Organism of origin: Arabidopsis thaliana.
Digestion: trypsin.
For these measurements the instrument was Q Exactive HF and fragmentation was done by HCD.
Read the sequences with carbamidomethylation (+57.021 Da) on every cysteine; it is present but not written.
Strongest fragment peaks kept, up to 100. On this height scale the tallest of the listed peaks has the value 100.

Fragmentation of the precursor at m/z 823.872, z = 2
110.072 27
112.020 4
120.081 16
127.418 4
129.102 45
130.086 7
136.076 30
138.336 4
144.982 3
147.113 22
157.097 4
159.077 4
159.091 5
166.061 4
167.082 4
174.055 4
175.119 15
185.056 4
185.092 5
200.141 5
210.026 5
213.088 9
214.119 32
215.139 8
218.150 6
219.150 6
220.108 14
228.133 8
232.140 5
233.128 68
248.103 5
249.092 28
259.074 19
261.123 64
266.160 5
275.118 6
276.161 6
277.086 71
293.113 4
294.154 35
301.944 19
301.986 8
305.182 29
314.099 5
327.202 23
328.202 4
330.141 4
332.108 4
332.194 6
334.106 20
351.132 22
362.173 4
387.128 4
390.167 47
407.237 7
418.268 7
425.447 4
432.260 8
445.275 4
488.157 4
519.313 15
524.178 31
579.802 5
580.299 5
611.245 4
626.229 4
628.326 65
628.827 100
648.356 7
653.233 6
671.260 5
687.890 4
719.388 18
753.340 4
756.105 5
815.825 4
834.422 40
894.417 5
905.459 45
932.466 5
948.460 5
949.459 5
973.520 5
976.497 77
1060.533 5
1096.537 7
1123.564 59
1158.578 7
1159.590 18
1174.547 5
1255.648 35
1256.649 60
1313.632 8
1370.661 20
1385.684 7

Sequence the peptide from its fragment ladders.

From precursor m/z 823.872 and charge 2+, the neutral mass comes to 1645.729 Da.

We read the y series from the C-terminus, starting from water plus a proton (19.018):
y1 147.113: +128.095 = K
y2 218.150: +71.037 = A
y3 305.182: +87.032 = S
y4 418.268: +113.086 = L/I
y5 519.313: +101.045 = T
y6 648.356: +129.043 = E
y7 719.388: +71.032 = A
y8 834.422: +115.034 = D
y9 905.459: +71.037 = A
y10 976.497: +71.038 = A
y11 1123.564: +147.067 = F
y12 1313.632: +190.068 = W(+3.99)
y13 1370.661: +57.029 = G
Gap between the last y ion and the whole peptide (MH+): 276.08 = a gap, perhaps E + M(+15.99)

b-ion ladder, read starting at the N-terminus, from a single proton (1.007):
b2 277.086: +276.079 = a gap, perhaps E + M(+15.99)
b3 334.106: +57.020 = G
b4 524.178: +190.072 = W(+3.99)

That gives [gap 276.079]GW[+3.9949]FAADAETLSAK; these steps do not settle the rest. L stands for leucine or isoleucine, which have the same mass.

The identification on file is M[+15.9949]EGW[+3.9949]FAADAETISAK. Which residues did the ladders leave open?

M[+15.9949]E accounts for the 276.079 gap (calc. 276.078).
Peptide mass: 1645.729 Da (calculated).

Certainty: probable, 90%
Ion assignments: 120.081: immonium F | 129.102: y1-H2O | 130.086: y1-NH3 | 147.113: y1 | 159.091: immonium W | 200.141: y2-H2O | 213.088: b2-CH4SO | 218.150: y2 | 249.092: a2 | 259.074: b2-H2O | 277.086: b2 | 305.182: y3 | 334.106: b3 | 418.268: y4 | 519.313: y5 | 524.178: b4 | 648.356: y6 | 653.233: b5-H2O | 719.388: y7 | 834.422: y8 | 905.459: y9 | 976.497: y10 | 1123.564: y11 | 1313.632: y12 | 1370.661: y13